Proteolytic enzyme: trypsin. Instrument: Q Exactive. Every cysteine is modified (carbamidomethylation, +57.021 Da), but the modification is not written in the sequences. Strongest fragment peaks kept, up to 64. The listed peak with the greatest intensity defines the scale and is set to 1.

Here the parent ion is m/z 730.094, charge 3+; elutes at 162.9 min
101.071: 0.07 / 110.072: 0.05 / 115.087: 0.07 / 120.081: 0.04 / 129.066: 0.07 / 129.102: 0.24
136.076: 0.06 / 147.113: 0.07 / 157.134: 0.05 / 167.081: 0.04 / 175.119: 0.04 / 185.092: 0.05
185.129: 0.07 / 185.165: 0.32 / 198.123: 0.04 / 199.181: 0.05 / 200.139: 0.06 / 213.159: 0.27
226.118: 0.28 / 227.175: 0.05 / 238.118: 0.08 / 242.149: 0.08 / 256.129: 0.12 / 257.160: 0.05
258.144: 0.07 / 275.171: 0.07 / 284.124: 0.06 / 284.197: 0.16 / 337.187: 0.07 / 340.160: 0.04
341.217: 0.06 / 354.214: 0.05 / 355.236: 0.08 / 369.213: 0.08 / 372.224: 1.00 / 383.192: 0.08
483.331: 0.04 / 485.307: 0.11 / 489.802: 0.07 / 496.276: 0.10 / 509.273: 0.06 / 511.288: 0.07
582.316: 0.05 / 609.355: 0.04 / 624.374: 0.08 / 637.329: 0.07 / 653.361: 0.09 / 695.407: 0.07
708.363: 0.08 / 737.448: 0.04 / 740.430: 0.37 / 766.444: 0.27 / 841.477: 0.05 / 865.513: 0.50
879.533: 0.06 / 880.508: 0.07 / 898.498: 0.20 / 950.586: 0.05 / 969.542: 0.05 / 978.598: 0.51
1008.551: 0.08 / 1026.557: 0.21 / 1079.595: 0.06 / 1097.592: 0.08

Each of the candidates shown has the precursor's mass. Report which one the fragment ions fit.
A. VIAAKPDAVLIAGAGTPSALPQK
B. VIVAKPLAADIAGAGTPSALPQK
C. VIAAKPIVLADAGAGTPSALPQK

A, that is, VIAAKPDAVLIAGAGTPSALPQK. Matched b and y ions per candidate: 19 for A, 13 for B and 14 for C.

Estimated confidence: 99%
Matched peaks: 147.113 -> y1+; 275.171 -> y2+; 372.224 -> y3+; 485.307 -> y4+; 740.430 -> y7+; 841.477 -> y8+; 898.498 -> y9+; 969.542 -> y10+; 1026.557 -> y11+; 1097.592 -> y12+; 213.159 -> b2+; 284.197 -> b3+; 355.236 -> b4+; 483.331 -> b5+; 695.407 -> b7+; 766.444 -> b8+; 865.513 -> b9+; 978.598 -> b10+; 489.802 -> b10++; 129.102 -> y1-H2O+; 257.160 -> y2-H2O+; 258.144 -> y2-NH3+; 354.214 -> y3-H2O+; 1008.551 -> y11-H2O+; 185.165 -> a2+; 129.066 -> internal AG; 157.134 -> internal IA-CO; 167.081 -> internal PS-H2O; 185.092 -> internal PS; 185.129 -> internal IA; 198.123 -> internal PQ-CO; 199.181 -> internal LI-CO; 200.139 -> internal AK; 226.118 -> internal PQ; 227.175 -> internal LI; 238.118 -> internal GTP-H2O; 242.149 -> internal IAG; 256.129 -> internal GTP; 284.124 -> internal PDA; 369.213 -> internal PSAL; 383.192 -> internal PDAV; 496.276 -> internal PDAVL; 101.071 -> Imm-Q